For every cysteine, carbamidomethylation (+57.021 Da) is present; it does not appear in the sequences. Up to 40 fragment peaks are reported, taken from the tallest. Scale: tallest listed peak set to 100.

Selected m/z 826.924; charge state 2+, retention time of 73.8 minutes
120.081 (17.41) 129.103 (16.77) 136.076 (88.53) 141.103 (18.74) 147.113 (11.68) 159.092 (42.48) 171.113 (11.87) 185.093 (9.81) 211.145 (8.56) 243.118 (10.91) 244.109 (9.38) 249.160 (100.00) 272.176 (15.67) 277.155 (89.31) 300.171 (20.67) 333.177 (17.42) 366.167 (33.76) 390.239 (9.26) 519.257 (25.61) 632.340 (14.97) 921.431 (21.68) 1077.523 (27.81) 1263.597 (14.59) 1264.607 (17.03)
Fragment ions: 147.113 y1; 333.177 y3; 519.257 y4; 632.340 y5; 921.431 y8; 1077.523 y10; 1263.597 y11; 277.155 b2; 390.239 b3; 129.103 y1-H2O; 249.160 a2; 244.109 internal WG; 272.176 internal IW-CO; 300.171 internal IW; 136.076 imm. Y; 159.092 imm. W; 1264.607 y11 isotope
Ranking:
#1 YLIWGVSSDLWGEK, probability 99%
Monoisotopic mass: 1651.8246 Da
Bonds covered: 8 of 13
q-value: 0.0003
Species: Equus caballus
Precursor neutral mass: 1651.833 Da

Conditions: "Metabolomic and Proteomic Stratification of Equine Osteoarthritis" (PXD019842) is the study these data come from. The sample under study is from Equus caballus. Sample details: material: synovial fluid; extract: ProteoMiner depleted. Enzyme: trypsin. Instrument = Q Exactive.